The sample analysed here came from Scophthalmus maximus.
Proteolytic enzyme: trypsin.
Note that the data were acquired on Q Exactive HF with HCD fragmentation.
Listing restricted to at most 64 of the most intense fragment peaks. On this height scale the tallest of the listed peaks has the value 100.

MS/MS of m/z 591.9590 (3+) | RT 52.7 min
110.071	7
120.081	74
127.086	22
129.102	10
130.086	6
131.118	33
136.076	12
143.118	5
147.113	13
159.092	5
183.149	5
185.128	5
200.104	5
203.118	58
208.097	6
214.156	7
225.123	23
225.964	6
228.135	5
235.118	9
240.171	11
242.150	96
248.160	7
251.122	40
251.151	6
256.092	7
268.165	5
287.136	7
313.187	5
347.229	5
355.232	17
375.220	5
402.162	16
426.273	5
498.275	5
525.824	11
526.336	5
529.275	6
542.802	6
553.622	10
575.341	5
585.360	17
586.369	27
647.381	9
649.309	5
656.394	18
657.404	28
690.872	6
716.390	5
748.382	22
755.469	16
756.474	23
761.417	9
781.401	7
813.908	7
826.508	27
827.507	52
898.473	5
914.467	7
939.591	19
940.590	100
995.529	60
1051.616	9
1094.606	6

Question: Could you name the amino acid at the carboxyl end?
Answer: Lysine, i.e. K.

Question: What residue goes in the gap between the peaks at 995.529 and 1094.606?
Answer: The gap is 99.077, which matches valine (V), residue mass 99.068.

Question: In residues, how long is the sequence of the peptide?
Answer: Length: 15 residues.

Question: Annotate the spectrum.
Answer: 120.081: Imm-F, 995.529: y8, 251.122: a2, 748.382: y13^2, 402.162: DSAQ internal, 147.113: y1, 129.102: y1-H2O, 761.417: y6, 248.160: y2, 813.908: y14^2, 110.071: Imm-H, 287.136: SAQ internal, 130.086: y1-NH3, 690.872: y12^2, 1094.606: y9, 898.473: y7, 498.275: y8^2, 649.309: PHWLD internal, 159.092: Imm-W, 347.229: y3, 575.341: y5

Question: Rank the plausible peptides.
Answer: FMDSAQVPHWLDVTK 99%
Probable second peptide in the scan: LQLAVAPLVEK (2+, m/z 590.87): 242.150: b2, 355.232: b3, 426.273: b4, 585.360: y5, 656.394: y6, 755.469: y7, 826.508: y8, 939.591: y9